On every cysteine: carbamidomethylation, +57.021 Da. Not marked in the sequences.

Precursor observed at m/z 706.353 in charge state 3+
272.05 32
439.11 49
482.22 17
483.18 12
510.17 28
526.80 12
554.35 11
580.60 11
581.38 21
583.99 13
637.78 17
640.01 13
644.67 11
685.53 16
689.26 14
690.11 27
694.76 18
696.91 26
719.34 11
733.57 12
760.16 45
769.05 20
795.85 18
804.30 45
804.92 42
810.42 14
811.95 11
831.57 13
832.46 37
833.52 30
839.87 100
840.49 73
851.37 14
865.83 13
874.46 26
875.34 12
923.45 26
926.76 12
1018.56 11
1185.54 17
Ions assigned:
mz,ion
272.05,y2 +PR
439.11,y3 +S[+79.9663]
510.17,y4 +A
810.42,y8
526.80,y11^2 +NGA
804.30,b19^2
839.87,b20^2 +A
760.16,b18-H2O^2
874.46,b21-H3PO4^2
554.35,b6 or y6-H3PO4
581.38,y5 or b13-H2O^2
690.11,b16^2 or y15^2
733.57,b17^2 or y17-H3PO4^2
769.05,b18^2 or y18-H3PO4^2
923.45,b10 or b21^2
Call: LAGLQAANLAAANGAASAAAS[+79.9663]PR
Probability: 0.99
Alternatives: none close
Modifications: phosphorylation on S21 | Elemental formula: C85H146N29O32P | Calculated monoisotopic mass: 2116.0426 Da | Bonds covered: 5 of 22 | Measured neutral mass: 2116.037 Da

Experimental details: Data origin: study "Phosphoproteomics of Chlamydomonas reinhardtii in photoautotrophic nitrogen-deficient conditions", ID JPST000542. The study asks which phosphorylation events depend on the kinase TAR1 in Chlamydomonas reinhardtii under photoautotrophic nitrogen-deficient conditions with air containing 5% CO2. Wild type, the tar1-1 mutant and a third line (C1, probably a complemented line) were sampled at 0, 0.5 and 6 h, with four replicates each, for phosphoproteomics. Recorded for this sample: organism: Chlamydomonas reinhardtii; material: cells; genotype: tar1-1 mutant; medium: photoautotrophic, nitrogen-deficient, air with 5% CO2. Digest: trypsin. The experiment used LTQ Orbitrap as its mass spectrometer. MS2 resolution: low (0.5 m/z tolerance).